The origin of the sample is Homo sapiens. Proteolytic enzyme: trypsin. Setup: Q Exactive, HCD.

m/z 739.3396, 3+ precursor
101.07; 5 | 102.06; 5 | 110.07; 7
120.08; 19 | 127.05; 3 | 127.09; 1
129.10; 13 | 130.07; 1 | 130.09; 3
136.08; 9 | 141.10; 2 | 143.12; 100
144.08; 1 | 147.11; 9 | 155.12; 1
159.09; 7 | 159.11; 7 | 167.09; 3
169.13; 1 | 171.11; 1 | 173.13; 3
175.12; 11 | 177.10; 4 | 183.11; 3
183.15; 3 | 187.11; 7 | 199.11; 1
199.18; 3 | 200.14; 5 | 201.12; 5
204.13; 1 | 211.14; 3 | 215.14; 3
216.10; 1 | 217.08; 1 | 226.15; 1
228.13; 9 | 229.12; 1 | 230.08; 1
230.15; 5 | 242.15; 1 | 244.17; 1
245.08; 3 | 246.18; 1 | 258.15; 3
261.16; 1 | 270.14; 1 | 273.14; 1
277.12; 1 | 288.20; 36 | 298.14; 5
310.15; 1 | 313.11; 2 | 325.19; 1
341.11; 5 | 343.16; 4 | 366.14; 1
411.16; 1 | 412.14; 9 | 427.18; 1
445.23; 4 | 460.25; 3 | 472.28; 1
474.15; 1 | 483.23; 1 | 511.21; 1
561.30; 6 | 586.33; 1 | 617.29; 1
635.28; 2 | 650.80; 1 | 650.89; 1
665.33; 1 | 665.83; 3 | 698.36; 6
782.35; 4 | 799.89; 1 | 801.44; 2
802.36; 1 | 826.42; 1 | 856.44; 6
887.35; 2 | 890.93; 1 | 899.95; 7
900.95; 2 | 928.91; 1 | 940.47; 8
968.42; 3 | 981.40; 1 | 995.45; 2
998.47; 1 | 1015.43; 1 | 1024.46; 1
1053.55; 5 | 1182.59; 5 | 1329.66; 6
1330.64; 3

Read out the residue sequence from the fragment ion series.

The precursor appears at m/z 739.3396 with charge 3+; its neutral mass is 2214.997 Da.

y series, read from the C-terminus, starting from water plus a proton (19.018):
y1 175.12: +156.10 = R
y2 288.20: +113.08 = L/I
y4 460.25: +172.05 = possibly D + G
y5 561.30: +101.05 = T
y6 698.36: +137.06 = H
y7 826.42: +128.06 = Q
y8 940.47: +114.05 = N
y9 1053.55: +113.08 = L/I
y10 1182.59: +129.04 = E
y11 1329.66: +147.07 = F
The gap from the last y ion to the whole peptide (MH+) is 886.34, which corresponds to an unresolved gap

Starting from a proton (1.007), the b series reads from the N-terminus:
b1 171.11: +170.10 = L/I with the terminal +57.02
b2 228.13: +57.02 = G
b3 343.16: +115.03 = D
b(n) 887.35: +544.19 = an unresolved gap

Partial sequence: [Carbamidomethyl]-LGD{544.19}FELNQHT{172.05}LR. L stands for leucine or isoleucine, which have the same mass.

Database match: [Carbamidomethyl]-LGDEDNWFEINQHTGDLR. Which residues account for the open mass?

544.19: EDNW, 544.192 by calculation
172.05: GD, 172.048 by calculation
Peptide mass: 2214.993 Da (calculated).

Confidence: good, 85%
Marked peaks: 143.12 is a1 | 288.20 is y2 | 120.08 is immonium F | 175.12 is y1 | 228.13 is b2 | 940.47 is y8 | 159.09 is immonium W | 110.07 is immonium H | 698.36 is y6 | 561.30 is y5 | 1329.66 is y11 | 1053.55 is y9 | 1182.59 is y10 | 200.14 is a2 | 102.06 is immonium E | 101.07 is immonium Q | 201.12 is internal-DL-CO | 343.16 is b3 | 245.08 is internal-DE | 460.25 is y4 | 887.35 is b7 | 665.33 is y11^2 | 277.12 is internal-FE | 826.42 is y7 | 229.12 is internal-DL | 171.11 is b1 | 474.15 is internal-DEDN | 230.08 is internal-DN | 411.16 is internal-HTGD | 217.08 is internal-DE-CO | 928.91 is y15-NH3^2